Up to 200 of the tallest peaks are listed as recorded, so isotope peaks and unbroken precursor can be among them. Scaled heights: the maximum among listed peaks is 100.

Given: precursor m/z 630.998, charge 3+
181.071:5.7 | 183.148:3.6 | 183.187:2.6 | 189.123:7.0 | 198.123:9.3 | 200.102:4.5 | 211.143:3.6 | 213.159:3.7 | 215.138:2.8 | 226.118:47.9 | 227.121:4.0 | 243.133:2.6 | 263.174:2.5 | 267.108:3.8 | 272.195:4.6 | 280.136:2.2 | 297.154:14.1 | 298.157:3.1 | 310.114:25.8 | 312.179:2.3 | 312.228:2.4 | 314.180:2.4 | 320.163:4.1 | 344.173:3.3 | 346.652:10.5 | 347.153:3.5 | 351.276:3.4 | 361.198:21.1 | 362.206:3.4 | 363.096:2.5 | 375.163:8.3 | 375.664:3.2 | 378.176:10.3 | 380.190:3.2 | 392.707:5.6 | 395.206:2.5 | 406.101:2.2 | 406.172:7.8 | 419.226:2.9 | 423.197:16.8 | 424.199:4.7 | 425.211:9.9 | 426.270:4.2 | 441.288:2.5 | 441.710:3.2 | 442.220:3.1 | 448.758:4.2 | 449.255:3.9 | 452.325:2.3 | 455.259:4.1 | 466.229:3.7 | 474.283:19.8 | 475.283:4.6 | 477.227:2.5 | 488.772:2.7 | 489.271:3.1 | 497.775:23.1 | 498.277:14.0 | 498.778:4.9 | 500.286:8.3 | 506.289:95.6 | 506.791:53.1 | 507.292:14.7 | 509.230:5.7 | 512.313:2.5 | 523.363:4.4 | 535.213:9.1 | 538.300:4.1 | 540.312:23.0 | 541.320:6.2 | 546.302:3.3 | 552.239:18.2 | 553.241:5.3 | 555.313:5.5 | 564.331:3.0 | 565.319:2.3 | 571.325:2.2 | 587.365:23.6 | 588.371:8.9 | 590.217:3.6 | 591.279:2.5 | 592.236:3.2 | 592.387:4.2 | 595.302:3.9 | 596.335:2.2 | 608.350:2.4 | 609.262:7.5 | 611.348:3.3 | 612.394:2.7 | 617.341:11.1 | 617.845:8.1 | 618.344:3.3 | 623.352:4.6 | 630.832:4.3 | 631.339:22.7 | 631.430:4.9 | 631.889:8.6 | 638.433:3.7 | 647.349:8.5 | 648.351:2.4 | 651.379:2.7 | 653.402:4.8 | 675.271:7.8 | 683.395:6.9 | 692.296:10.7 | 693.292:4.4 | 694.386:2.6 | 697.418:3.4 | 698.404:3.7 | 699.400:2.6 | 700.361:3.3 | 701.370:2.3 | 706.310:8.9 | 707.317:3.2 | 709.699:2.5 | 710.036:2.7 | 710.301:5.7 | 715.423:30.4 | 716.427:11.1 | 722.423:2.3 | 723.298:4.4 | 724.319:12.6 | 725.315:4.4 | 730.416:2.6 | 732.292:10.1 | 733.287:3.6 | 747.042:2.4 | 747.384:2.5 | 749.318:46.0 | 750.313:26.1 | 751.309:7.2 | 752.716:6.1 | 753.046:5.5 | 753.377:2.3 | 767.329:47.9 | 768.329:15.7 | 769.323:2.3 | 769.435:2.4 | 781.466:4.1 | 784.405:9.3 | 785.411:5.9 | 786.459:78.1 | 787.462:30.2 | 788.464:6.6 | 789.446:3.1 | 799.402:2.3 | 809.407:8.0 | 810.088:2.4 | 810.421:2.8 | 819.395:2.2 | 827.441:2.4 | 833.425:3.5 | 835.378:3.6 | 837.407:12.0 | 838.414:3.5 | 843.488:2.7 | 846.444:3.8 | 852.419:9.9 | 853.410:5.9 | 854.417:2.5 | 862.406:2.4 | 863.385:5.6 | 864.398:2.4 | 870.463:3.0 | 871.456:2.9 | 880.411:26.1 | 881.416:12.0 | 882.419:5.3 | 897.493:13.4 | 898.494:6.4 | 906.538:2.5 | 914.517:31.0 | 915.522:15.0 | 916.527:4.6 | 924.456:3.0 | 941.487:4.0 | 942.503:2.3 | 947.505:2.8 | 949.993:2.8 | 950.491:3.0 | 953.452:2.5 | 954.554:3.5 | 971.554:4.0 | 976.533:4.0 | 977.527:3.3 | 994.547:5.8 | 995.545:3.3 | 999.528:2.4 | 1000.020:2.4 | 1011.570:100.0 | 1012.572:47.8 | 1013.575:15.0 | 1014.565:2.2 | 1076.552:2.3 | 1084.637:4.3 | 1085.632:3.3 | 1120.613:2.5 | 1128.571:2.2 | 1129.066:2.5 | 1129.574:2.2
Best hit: (carb)-HEIEGTGLPQAQLLWR, 0.99
PTMs: carbamylation on the N-terminus
Molecular formula: C84H131N25O25
Explained intensity: 64%
Bond coverage: 13 of 15
Species: Homo sapiens
Stretches of unproven order: T6-G7, W15-R16
Ions assigned: 361.198 (y2), 474.283 (y3), 587.365 (y4), 715.423 (y5), 786.459 (y6), 914.517 (y7), 1011.570 (y8), 506.289 (y8 2+), 181.071 (b1), 310.114 (b2), 423.197 (b3), 552.239 (b4), 609.262 (b5), 767.329 (b7), 880.411 (b8), 344.173 (y2-NH3), 769.435 (y6-NH3), 897.493 (y7-NH3), 994.547 (y8-NH3), 497.775 (y8-NH3 2+), 692.296 (b6-H2O), 346.652 (b6-H2O 2+), 749.318 (b7-H2O), 375.163 (b7-H2O 2+), 862.406 (b8-H2O), 395.206 (a3), 852.419 (a8), 183.148 (int(LP-CO)), 198.123 (int(PQ-CO)), 200.102 (int(QA)), 211.143 (int(LP)), 215.138 (int(EI-CO)), 226.118 (int(PQ)), 243.133 (int(EI)), 297.154 (int(PQA)), 425.211 (int(PQAQ)), 426.270 (int(AQLL)), 538.300 (int(PQAQL)), 651.379 (int(PQAQLL)), 227.121 (int(PQ) isotope), 298.157 (int(PQA) isotope), 347.153 (b6-H2O 2+ isotope), 375.664 (b7-H2O 2+ isotope), 424.199 (b3 isotope), 475.283 (y3 isotope), 498.277 (y8-NH3 2+ isotope), 498.778 (y8-NH3 2+ 2nd isotope), 506.791 (y8 2+ isotope), 507.292 (y8 2+ 2nd isotope), 553.241 (b4 isotope), 588.371 (y4 isotope), 716.427 (y5 isotope), 768.329 (b7 isotope), 787.462 (y6 isotope), 788.464 (y6 2nd isotope), 881.416 (b8 isotope), 882.419 (b8 2nd isotope), 898.494 (y7-NH3 isotope), 915.522 (y7 isotope), 916.527 (y7 2nd isotope), 995.545 (y8-NH3 isotope), 1012.572 (y8 isotope), 1013.575 (y8 2nd isotope)

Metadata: In terms of species, the sample is from Homo sapiens. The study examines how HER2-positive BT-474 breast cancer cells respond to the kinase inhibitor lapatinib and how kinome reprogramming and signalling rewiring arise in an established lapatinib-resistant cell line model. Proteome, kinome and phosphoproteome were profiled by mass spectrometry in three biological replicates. Sample details: strain: BT-474; material: cultured breast cancer cells; extract: full proteome, hydrophilic strong anion exchange fractionation; fraction: 13. Proteins were digested with trypsin. The experiment used HCD for fragmentation.